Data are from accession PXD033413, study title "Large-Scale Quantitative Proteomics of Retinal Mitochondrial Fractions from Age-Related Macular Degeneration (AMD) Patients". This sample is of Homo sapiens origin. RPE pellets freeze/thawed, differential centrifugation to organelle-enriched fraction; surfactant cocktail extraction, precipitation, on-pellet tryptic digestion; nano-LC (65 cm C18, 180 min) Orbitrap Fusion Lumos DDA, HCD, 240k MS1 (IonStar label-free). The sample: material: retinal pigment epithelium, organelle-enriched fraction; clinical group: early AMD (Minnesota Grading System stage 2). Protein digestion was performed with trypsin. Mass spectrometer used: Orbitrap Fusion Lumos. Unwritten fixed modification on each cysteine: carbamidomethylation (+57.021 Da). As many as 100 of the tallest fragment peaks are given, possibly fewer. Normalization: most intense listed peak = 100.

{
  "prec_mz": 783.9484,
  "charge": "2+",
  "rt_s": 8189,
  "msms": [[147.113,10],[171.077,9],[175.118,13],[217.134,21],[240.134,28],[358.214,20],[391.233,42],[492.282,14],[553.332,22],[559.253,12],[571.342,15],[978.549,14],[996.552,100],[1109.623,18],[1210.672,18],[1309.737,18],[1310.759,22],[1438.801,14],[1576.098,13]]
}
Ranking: {"KEVTLPFLFTPFK": "99%"}
Calculated monoisotopic mass: 1565.8858 Da
Precursor error: -2.2 ppm
Share of listed intensity explained: 79%
Bonds covered: 8 of 12
From protein: GPI ethanolamine phosphate transferase 1 (PIGN, O95427)
Location: 379-391
Species: Homo sapiens
Measured neutral mass: 1565.882 Da
Peak assignments: y(8) at 996.552 | y(3) at 391.233 | b(2)-18 at 240.134 | b(5)-18 at 553.332 | int LPF at 358.214 | y(9) at 1109.623 | y(11) at 1309.737 | y(10) at 1210.672 | b(5) at 571.342 | y(12) at 1438.801 | y(4) at 492.282 | y(8)-18 at 978.549 | y(1) at 147.113